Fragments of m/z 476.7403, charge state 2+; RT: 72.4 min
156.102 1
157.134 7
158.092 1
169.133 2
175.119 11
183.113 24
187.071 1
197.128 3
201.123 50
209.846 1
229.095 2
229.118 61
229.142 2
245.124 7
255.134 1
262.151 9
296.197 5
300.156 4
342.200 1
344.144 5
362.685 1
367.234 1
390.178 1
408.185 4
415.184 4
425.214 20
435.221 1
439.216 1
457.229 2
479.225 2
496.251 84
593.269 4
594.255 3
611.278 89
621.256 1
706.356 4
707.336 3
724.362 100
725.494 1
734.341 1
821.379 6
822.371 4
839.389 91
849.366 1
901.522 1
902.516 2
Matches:
1. LDLDAYSR (confident, 99%)
Molecular formula: C41H65N11O15
Mass error: -0.1 ppm
Intensity explained: 90%
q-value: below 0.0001
Source protein: DNA-directed RNA polymerase subunit beta' (rpoC, O67763)
Protein positions: 208-215
Organism: Aquifex aeolicus
Peaks accounted for: y(1)-NH3 (158.092); y(1) (175.119); int. DA (187.071); a(2) (201.123); b(2) (229.118); y(2)-NH3 (245.124); y(2) (262.151); int. LDA (300.156); b(3) (342.200); int. DLD (344.144); y(6)^2+ (362.685); y(3)-NH3 (408.185); int. DLDA (415.184); y(3) (425.214); b(4)-H2O (439.216); b(4) (457.229); y(4)-NH3 (479.225); y(4) (496.251); y(5)-H2O (593.269); y(5)-NH3 (594.255); y(5) (611.278); y(6)-H2O (706.356); y(6)-NH3 (707.336); y(6) (724.362); y(7)-H2O (821.379); y(7) (839.389)

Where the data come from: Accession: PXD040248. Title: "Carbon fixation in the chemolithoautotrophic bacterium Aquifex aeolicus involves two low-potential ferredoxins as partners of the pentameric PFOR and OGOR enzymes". Sample source (organism): Aquifex aeolicus. The sample: strain: VF5; material: cells; medium: SME mineral medium with H2/CO2 and thiosulfate; time: late exponential phase; extract: soluble fraction. The peptides result from digestion with trypsin. These are HCD spectra acquired on Q Exactive.